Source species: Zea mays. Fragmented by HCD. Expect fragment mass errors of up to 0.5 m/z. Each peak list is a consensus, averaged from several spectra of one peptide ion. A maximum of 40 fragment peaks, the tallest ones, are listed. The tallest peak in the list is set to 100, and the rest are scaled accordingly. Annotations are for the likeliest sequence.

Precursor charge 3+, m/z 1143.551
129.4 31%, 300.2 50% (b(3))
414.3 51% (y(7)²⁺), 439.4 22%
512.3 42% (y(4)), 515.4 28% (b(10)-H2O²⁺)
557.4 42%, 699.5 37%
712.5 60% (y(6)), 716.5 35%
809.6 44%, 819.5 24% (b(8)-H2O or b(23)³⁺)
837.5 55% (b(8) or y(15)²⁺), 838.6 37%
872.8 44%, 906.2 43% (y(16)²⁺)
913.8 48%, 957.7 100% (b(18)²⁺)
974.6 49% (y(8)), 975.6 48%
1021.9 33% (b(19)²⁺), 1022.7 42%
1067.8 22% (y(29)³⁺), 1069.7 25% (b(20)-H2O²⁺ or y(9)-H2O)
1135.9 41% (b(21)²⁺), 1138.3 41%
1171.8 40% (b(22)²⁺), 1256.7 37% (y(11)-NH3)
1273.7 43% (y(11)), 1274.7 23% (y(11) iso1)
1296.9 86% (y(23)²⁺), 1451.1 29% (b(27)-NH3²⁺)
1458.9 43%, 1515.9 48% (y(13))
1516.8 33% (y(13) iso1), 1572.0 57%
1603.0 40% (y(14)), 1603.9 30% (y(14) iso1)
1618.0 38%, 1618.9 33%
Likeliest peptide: LDALAESHPIEVEVN(+0.98)HASEIDAIFDSISYDK, 90%
PTMs: deamidation on N15
Theoretical neutral mass: 3427.6307 Da
Bond coverage: 14 of 30
Order taken from the database: L1-D2, L4-H8, P9-N15, H16-A17, S26-I27, S28-K31